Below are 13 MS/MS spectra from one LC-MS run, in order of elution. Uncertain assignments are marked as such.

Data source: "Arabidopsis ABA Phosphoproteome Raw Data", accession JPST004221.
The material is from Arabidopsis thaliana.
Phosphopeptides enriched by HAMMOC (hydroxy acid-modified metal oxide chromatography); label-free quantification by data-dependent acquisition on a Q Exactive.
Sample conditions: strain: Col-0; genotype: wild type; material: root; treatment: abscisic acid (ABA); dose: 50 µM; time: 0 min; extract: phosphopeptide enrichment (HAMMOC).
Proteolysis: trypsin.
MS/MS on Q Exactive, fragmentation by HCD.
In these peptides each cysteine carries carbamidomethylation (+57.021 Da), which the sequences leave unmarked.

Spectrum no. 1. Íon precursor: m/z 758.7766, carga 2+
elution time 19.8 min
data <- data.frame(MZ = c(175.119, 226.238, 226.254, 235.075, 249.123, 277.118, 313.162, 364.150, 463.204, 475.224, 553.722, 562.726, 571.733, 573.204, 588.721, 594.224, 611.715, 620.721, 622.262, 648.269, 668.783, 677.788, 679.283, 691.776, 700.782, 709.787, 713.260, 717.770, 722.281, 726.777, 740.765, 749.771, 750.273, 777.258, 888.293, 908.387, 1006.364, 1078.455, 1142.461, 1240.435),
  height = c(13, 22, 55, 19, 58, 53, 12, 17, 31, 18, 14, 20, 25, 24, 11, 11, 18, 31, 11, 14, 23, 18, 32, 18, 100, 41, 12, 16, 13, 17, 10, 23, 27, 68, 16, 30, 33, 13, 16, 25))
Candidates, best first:
#1 FESM(ox)TQGM(ox)GSSS(ph)R - 0.50
#2 FESM(ox)TQGM(ox)GSS(ph)SR - 0.35
#3 FESM(ox)TQGM(ox)GS(ph)SSR - 0.15
Peak labels, assuming the first:
- y1, 175.119
- internal-SM(ox), 235.075
- a2, 249.123
- b2, 277.118
- b3, 364.150
- y5-H3PO4, 475.224
- y11-H3PO4^2+, 571.733
- y5, 573.204
- y11-CH4SO^2+, 588.721
- b5-H2O, 594.224
- y11-H2O^2+, 611.715
- y11^2+, 620.721
- y6-H3PO4, 622.262
- y7-H3PO4, 679.283
- p-H3PO4^2+, 709.787
- y7-CH4SO, 713.260
- b6-H2O, 722.281
- p-CH4SO^2+, 726.777
- p-H2O^2+, 749.771
- p-H2O^2+ isotope, 750.273
- y7, 777.258
- y8-NH3, 888.293
- y9-H3PO4, 908.387
- y9, 1006.364
- y11-H3PO4, 1142.461
- y11, 1240.435

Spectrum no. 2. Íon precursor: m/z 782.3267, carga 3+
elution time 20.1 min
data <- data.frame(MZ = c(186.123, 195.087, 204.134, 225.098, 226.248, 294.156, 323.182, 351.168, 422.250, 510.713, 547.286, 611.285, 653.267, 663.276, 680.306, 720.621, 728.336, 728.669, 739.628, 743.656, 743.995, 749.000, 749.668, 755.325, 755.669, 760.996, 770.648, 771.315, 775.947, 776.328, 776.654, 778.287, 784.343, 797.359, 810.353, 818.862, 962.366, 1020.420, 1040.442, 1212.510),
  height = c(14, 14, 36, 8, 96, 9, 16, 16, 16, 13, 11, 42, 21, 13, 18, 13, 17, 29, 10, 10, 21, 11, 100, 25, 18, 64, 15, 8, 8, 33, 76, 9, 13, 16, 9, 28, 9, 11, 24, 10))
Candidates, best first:
#1 KGHVEMDQDGNNGGKS(ph)PYM(ox)GK - 0.99
Peak labels:
- b2, 186.123
- internal-GH, 195.087
- y2, 204.134
- internal-GHV, 294.156
- b3, 323.182
- y3, 351.168
- b4, 422.250
- y9^2+, 510.713
- y5-CH4SO, 547.286
- y5, 611.285
- y12^2+, 653.267
- b12^2+, 663.276
- y6-H3PO4, 680.306
- y19^3+, 720.621
- y20^3+, 739.628
- p-H3PO4^3+, 749.668
- p-CH4SO^3+, 760.996
- p-H2O^3+, 776.328
- p-NH3^3+, 776.654
- y6, 778.287
- b15^2+, 784.343
- b7, 797.359
- b16-H3PO4^2+, 818.862
- y17^2+, 962.366
- y9, 1020.420
- b9, 1040.442

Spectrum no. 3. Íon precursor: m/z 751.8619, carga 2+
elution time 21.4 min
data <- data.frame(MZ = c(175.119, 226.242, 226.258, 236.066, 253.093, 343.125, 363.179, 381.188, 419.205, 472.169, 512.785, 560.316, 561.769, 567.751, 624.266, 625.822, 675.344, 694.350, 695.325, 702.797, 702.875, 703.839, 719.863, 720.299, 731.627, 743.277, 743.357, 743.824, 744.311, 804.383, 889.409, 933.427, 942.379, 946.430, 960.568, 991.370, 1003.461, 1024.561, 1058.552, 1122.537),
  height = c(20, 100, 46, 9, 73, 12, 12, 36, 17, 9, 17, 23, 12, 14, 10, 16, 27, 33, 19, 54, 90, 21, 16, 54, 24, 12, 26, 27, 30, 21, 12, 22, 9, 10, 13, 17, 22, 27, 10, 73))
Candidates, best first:
#1 DHKPPTLKS(ph)PM(ox)R - 0.80
#2 DHKPPT(ph)LKSPM(ox)R - 0.10
Peak labels, assuming the first:
- y1, 175.119
- b2, 253.093
- b3-H2O, 363.179
- b3, 381.188
- y3, 419.205
- y9-H3PO4^2+, 512.785
- y9^2+, 561.769
- y10^2+, 625.822
- y11^2+, 694.350
- p-H3PO4^2+, 702.875
- p-CH4SO^2+, 719.863
- p-NH3^2+, 743.357
- y9-H3PO4, 1024.561
- y9, 1122.537

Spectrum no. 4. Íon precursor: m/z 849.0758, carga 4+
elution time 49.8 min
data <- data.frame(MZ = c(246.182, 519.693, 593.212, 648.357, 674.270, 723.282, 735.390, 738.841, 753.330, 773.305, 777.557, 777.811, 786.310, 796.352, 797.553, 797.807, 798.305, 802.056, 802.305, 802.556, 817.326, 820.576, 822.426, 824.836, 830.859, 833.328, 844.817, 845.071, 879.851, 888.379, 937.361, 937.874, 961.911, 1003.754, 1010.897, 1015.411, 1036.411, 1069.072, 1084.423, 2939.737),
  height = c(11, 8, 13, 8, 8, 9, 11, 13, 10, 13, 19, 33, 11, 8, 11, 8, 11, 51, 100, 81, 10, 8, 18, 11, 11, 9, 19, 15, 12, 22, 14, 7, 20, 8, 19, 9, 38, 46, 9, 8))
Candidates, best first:
#1 ST(ph)PAKNSDSEEM(ox)FDS(ph)DGEDEEEDKEVAVK - 0.30
#2 S(ph)TPAKNSDSEEM(ox)FDS(ph)DGEDEEEDKEVAVK - 0.25
#3 STPAKNS(ph)DSEEM(ox)FDS(ph)DGEDEEEDKEVAVK - 0.20
#4 STPAKNSDS(ph)EEM(ox)FDS(ph)DGEDEEEDKEVAVK - 0.15
Peak labels, assuming the first:
- y2, 246.182
- y17^3+, 674.270
- y18^3+, 723.282
- y13^2+, 738.841
- y14^2+, 796.352
- y15-H3PO4^2+, 830.859
- p-NH3^4+, 844.817
- p-NH3^4+ isotope, 845.071
- y15^2+, 879.851
- y16-H3PO4^2+, 888.379
- y16^2+, 937.361
- y17-H3PO4^2+, 961.911
- y17^2+, 1010.897
- y18^2+, 1084.423

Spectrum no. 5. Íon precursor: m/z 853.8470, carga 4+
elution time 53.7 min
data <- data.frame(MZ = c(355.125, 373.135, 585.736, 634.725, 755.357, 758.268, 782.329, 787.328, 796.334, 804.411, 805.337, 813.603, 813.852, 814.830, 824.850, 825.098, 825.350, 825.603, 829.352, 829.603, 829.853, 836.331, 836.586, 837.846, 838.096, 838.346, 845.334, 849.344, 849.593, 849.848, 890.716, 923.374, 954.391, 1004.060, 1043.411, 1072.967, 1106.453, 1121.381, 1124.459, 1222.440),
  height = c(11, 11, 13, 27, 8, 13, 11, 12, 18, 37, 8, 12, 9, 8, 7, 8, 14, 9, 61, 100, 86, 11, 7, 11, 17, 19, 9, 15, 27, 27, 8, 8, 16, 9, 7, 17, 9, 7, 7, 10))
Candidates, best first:
#1 ASEDELHLESDM(ox)DKNVSLDS(ph)HDENSDQEK - 0.40
#2 ASEDELHLESDM(ox)DKNVSLDSHDENS(ph)DQEK - 0.20
#3 another sequence or form - 0.40
Peak labels, assuming the first:
- internal-DQE-H2O, 355.125
- internal-DQE, 373.135
- y10-H3PO4^2+, 585.736
- y10^2+, 634.725
- b7, 782.329
- p-H3PO4^4+, 829.352
- p-H3PO4^4+ isotope, 829.603
- p-H3PO4^4+ 2nd isotope, 829.853
- p-CH4SO^4+, 837.846
- p-CH4SO^4+ isotope, 838.096
- p-CH4SO^4+ 2nd isotope, 838.346
- y7, 849.344
- p-NH3^4+, 849.593
- y15-H3PO4^2+, 849.848
- y23^3+, 923.374
- y16-NH3^2+, 954.391
- y25^3+, 1004.060
- b19^2+, 1072.967

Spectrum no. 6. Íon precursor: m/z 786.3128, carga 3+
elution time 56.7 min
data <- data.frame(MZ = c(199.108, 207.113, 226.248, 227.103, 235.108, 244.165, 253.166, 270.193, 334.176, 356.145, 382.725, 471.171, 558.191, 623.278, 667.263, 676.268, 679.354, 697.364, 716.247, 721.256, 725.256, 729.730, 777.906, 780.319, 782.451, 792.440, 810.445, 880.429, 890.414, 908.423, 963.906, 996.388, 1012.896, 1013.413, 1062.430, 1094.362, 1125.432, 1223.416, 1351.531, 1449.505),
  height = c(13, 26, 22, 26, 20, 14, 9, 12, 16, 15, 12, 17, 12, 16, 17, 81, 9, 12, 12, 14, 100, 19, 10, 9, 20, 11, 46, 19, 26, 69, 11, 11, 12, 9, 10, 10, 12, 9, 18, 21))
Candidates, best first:
#1 LRPSSS(ph)SIPEEDEEYTDS(ph)R - 0.25
#2 LRPS(ph)SSSIPEEDEEYTDS(ph)R - 0.25
#3 LRPSS(ph)SSIPEEDEEYTDS(ph)R - 0.25
#4 LRPSSS(ph)SIPEEDEEYT(ph)DSR - 0.05
#5 another sequence or form - 0.20
Peak labels, assuming the first:
- internal-PE-CO, 199.108
- internal-PE, 227.103
- b2-NH3, 253.166
- b2, 270.193
- internal-PEE, 356.145
- internal-PEED, 471.171
- y4, 558.191
- y5-H3PO4, 623.278
- y11-H3PO4^2+, 676.268
- b7-H3PO4, 697.364
- y11-H2O^2+, 716.247
- y5, 721.256
- y11^2+, 725.256
- b8-H3PO4, 810.445
- a8, 880.429
- b8-H2O, 890.414
- b8, 908.423
- y8-H3PO4, 996.388
- y8, 1094.362
- y9-H3PO4, 1125.432
- y9, 1223.416
- y11-H3PO4, 1351.531
- y11, 1449.505

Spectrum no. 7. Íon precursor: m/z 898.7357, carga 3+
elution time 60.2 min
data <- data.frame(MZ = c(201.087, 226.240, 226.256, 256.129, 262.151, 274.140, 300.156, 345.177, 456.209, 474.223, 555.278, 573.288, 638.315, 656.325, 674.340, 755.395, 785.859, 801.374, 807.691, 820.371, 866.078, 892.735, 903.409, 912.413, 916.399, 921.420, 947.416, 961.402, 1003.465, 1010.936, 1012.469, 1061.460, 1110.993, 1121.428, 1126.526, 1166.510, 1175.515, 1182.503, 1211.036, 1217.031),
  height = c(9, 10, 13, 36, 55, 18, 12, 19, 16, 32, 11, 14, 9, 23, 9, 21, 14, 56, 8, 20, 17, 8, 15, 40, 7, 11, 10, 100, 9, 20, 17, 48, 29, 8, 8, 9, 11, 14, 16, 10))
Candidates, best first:
#1 SSVAEVTVPSS(ph)PYKHEDPTEPDSR - 0.98
Peak labels:
- internal-AE, 201.087
- b3-H2O, 256.129
- y2, 262.151
- b3, 274.140
- internal-VAE, 300.156
- b4, 345.177
- b5-H2O, 456.209
- b5, 474.223
- b6-H2O, 555.278
- b6, 573.288
- b7-H2O, 656.325
- b7, 674.340
- b8-H2O, 755.395
- y13^2+, 785.859
- y7, 801.374
- y21^3+, 807.691
- y14-H3PO4^2+, 820.371
- p-H3PO4^3+, 866.078
- p-H2O^3+, 892.735
- y16-H3PO4^2+, 912.413
- y8, 916.399
- b17^2+, 947.416
- y16^2+, 961.402
- y17^2+, 1010.936
- y18-H3PO4^2+, 1012.469
- y18^2+, 1061.460
- b20^2+, 1110.993
- y20-H3PO4^2+, 1126.526
- y20-H2O^2+, 1166.510
- y20^2+, 1175.515
- y10, 1182.503
- y21^2+, 1211.036
- b22^2+, 1217.031

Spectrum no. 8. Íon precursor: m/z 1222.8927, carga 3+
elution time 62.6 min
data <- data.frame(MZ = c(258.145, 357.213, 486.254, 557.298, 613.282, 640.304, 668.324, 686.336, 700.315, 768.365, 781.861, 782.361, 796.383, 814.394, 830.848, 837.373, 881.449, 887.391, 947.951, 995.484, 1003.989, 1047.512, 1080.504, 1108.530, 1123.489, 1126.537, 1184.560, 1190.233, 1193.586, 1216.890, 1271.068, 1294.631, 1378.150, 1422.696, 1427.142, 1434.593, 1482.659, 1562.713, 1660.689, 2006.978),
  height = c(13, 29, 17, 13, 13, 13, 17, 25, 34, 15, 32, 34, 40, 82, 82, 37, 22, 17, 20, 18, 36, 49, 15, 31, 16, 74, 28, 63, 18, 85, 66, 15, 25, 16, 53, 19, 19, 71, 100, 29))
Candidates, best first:
#1 EKVEAEQPSQPAQSQQQLPEGYS(ph)PIHSSEYSK - 0.99
Peak labels:
- b2, 258.145
- b3, 357.213
- b4, 486.254
- b5, 557.298
- y5, 613.282
- y11-H3PO4^2+, 640.304
- b6-H2O, 668.324
- b6, 686.336
- y6, 700.315
- y14-H3PO4^2+, 781.861
- y14-H3PO4^2+ isotope, 782.361
- b7-H2O, 796.383
- b7, 814.394
- y14^2+, 830.848
- y7, 837.373
- y15^2+, 887.391
- b18-NH3^2+, 995.484
- b18^2+, 1003.989
- y9, 1047.512
- b10-H2O, 1108.530
- b10, 1126.537
- p-H3PO4^3+, 1190.233
- p-H2O^3+, 1216.890
- y22^2+, 1271.068
- b12, 1294.631
- y25-H3PO4^2+, 1378.150
- b13, 1422.696
- y25^2+, 1427.142
- y12, 1434.593
- y26-NH3^2+, 1482.659
- y14-H3PO4, 1562.713
- y14, 1660.689
- b18, 2006.978

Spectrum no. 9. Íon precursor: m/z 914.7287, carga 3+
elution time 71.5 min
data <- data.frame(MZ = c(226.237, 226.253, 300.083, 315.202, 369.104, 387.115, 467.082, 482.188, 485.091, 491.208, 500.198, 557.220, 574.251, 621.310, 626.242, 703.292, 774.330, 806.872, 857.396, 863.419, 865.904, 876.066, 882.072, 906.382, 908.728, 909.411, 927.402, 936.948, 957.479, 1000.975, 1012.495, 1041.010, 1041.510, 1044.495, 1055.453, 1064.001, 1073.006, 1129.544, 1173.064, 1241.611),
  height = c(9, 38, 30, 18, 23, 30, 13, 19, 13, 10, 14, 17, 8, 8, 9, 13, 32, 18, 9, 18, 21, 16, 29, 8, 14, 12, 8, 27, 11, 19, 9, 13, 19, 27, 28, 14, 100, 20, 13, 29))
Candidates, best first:
#1 S(ph)DDSLGSQFLM(ox)SHPQASTGQQEPAK - 0.90
Peak labels:
- b3-H3PO4, 300.083
- y3, 315.202
- b4-H3PO4, 387.115
- b4-H2O, 467.082
- b4, 485.091
- b5-H3PO4, 500.198
- b6-H3PO4, 557.220
- y12^2+, 621.310
- y15^2+, 806.872
- y16^2+, 863.419
- p-H3PO4^3+, 882.072
- p-H2O^3+, 908.728
- y17^2+, 936.948
- y18^2+, 1000.975
- y19-CH4SO^2+, 1012.495
- y20-CH4SO^2+, 1041.010
- y20-CH4SO^2+ isotope, 1041.510
- y19^2+, 1044.495
- y20-H2O^2+, 1064.001
- y20^2+, 1073.006
- y21^2+, 1129.544
- y22^2+, 1173.064
- y12, 1241.611

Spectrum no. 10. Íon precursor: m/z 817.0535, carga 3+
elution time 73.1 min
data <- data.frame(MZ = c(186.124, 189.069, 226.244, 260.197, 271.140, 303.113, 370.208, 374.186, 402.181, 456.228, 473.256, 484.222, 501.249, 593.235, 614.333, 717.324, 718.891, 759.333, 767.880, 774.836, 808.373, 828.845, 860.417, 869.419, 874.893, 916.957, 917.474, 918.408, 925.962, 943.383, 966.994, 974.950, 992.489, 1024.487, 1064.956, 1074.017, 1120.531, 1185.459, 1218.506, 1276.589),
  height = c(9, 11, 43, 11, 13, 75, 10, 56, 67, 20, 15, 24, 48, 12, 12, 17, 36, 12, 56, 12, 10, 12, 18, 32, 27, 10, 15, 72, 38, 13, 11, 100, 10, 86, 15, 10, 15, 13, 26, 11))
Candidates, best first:
#1 MGNVVISSLDSKPGM(ox)SQS(ph)SSTLK - 0.25
#2 MGNVVISSLDSKPGM(ox)SQSS(ph)STLK - 0.25
#3 MGNVVISSLDSKPGM(ox)S(ph)QSSSTLK - 0.20
#4 MGNVVISSLDSKPGM(ox)SQSSS(ph)TLK - 0.15
#5 another sequence or form - 0.15
Peak labels, assuming the first:
- b2, 189.069
- y2, 260.197
- internal-GNV, 271.140
- b3, 303.113
- internal-GNVV, 370.208
- a4, 374.186
- b4, 402.181
- a5, 473.256
- b5-NH3, 484.222
- b5, 501.249
- b6, 614.333
- y13^2+, 717.324
- y14^2+, 774.836
- y17-H3PO4^2+, 869.419
- y16^2+, 874.893
- y17^2+, 918.408
- y18-H3PO4^2+, 925.962
- y18^2+, 974.950
- y19-CH4SO^2+, 992.489
- y19^2+, 1024.487
- y20^2+, 1074.017
- y11-H3PO4, 1120.531
- y11, 1218.506

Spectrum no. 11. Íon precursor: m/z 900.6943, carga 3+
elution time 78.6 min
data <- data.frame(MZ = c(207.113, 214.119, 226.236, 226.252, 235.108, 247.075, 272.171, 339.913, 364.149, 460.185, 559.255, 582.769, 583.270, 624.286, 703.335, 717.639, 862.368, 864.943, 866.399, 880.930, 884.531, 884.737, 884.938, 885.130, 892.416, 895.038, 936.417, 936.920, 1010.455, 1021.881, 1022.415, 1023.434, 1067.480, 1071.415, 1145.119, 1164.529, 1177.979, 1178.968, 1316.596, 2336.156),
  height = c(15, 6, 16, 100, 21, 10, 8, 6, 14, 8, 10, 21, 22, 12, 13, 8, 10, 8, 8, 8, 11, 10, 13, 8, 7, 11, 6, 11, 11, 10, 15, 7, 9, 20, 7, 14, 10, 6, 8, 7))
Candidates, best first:
#1 AYEAPT(ph)PGSGWAST(ph)PGGSYSDAGTPR - 0.35
#2 AYEAPTPGSGWAS(ph)T(ph)PGGSYSDAGTPR - 0.30
#3 AYEAPTPGS(ph)GWAST(ph)PGGSYSDAGTPR - 0.15
#4 AYEAPT(ph)PGSGWAS(ph)TPGGSYSDAGTPR - 0.05
#5 another sequence or form - 0.15
Peak labels, assuming the first:
- a2, 207.113
- b2, 235.108
- y2, 272.171
- b3, 364.149
- y12^2+, 582.769
- y12^2+ isotope, 583.270
- y13-H3PO4^2+, 624.286
- y7, 703.335
- y8, 866.399
- y9-NH3, 936.417
- y10, 1010.455
- y11, 1067.480
- y12, 1164.529

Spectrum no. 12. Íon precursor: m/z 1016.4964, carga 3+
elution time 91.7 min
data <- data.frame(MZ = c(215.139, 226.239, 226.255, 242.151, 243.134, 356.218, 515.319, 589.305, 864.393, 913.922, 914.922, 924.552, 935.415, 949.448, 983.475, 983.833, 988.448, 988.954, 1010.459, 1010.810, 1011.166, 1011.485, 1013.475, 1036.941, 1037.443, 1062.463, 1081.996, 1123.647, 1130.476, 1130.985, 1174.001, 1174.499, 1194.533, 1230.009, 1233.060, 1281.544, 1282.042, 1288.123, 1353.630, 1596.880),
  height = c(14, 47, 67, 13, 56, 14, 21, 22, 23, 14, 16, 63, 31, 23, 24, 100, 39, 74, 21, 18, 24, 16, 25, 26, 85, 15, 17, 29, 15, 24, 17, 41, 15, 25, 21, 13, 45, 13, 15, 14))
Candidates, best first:
#1 VASDTYREPHQS(ph)PYNVAQPLQAPIGTK - 0.45
#2 VAS(ph)DTYREPHQSPYNVAQPLQAPIGTK - 0.10
#3 another sequence or form - 0.45
Peak labels, assuming the first:
- y5, 515.319
- b15-H3PO4^2+, 864.393
- b16-H3PO4^2+, 913.922
- y9, 924.552
- b17-H3PO4^2+, 949.448
- y26^3+, 983.475
- p-H3PO4^3+, 983.833
- p-NH3^3+, 1010.810
- b18-H3PO4^2+, 1013.475
- b18^2+, 1062.463
- y11, 1123.647
- b12-H3PO4, 1353.630
- y15, 1596.880

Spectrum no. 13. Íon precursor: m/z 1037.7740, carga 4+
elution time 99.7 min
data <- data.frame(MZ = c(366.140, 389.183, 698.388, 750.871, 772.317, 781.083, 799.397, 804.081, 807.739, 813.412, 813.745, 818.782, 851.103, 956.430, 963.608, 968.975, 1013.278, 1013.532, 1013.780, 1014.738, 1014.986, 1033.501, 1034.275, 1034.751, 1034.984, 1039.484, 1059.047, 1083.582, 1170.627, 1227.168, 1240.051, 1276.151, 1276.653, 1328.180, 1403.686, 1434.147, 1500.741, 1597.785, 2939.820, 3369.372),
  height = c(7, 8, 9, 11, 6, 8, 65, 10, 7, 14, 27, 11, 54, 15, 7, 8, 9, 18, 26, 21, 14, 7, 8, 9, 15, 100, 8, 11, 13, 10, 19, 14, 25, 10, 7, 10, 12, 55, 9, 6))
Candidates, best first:
#1 KYGPDGT(ph)VVALSPKPISSAPAPSHLPPPSSHVIDFSASEK - 0.40
#2 KYGPDGTVVALS(ph)PKPISSAPAPSHLPPPSSHVIDFSASEK - 0.20
#3 another sequence or form - 0.40
Peak labels, assuming the first:
- b14-H3PO4^2+, 698.388
- y14^2+, 750.871
- y15^2+, 799.397
- b24^3+, 813.412
- b24^3+ isotope, 813.745
- b25^3+, 851.103
- p-H3PO4^4+, 1013.278
- p-H3PO4^4+ isotope, 1013.532
- p-H3PO4^4+ 2nd isotope, 1013.780
- b21^2+, 1059.047
- b11-H3PO4, 1083.582
- b12-H3PO4, 1170.627
- b25-H3PO4^2+, 1227.168
- b25^2+, 1276.151
- b25^2+ isotope, 1276.653
- y26^2+, 1328.180
- y13, 1403.686
- y14, 1500.741
- y15, 1597.785